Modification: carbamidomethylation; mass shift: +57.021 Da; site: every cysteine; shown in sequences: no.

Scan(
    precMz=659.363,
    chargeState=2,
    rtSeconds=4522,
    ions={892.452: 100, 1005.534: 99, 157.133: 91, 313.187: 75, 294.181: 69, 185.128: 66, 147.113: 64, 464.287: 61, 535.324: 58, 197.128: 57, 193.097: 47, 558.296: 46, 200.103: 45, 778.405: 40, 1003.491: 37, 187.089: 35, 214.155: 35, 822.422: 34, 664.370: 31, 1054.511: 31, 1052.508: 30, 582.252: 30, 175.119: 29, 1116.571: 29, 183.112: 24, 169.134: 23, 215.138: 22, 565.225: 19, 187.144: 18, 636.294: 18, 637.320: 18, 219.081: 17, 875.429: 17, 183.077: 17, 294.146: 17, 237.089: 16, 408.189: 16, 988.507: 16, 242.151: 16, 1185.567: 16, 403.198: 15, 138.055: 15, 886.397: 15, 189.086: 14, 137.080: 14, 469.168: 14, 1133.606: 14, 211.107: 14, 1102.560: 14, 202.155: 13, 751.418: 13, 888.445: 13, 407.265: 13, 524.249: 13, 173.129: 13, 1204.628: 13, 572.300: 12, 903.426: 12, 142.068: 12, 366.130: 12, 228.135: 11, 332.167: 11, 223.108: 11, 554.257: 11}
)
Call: LAQLNNEAGLFK [high]
Elemental formula: C59H96N16O18 | Calculated mass: 1316.7089 Da | Share of listed intensity explained: 54% | Backbone bonds with an ion: 11 of 11 | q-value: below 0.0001 | Source protein: Linear primary-alkylsulfatase (Rmet_2149, Q1LLE8) | Species: Cupriavidus metallidurans
Labelled peaks:
m/z 147.113: y1
m/z 294.181: y2
m/z 407.265: y3
m/z 464.287: y4
m/z 535.324: y5
m/z 664.370: y6
m/z 778.405: y7
m/z 892.452: y8
m/z 1005.534: y9
m/z 1204.628: y11
m/z 185.128: b2
m/z 313.187: b3
m/z 875.429: y8-NH3
m/z 988.507: y9-NH3
m/z 1116.571: y10-NH3
m/z 558.296: y10-H2O++
m/z 157.133: a2
m/z 200.103: internal AQ
m/z 214.155: internal QL-CO
m/z 228.135: internal LN
m/z 242.151: internal QL

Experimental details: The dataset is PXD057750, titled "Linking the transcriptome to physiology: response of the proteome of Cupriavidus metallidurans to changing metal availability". The sample was sourced from Cupriavidus metallidurans CH34. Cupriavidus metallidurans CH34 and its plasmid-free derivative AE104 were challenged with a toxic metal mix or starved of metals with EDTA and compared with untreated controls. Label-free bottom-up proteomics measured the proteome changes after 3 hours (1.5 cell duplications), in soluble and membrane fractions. Experimental condition: medium: Tris-buffered mineral salt medium with sodium gluconate. Digestion: trypsin. These are HCD spectra acquired on Orbitrap Exploris 480.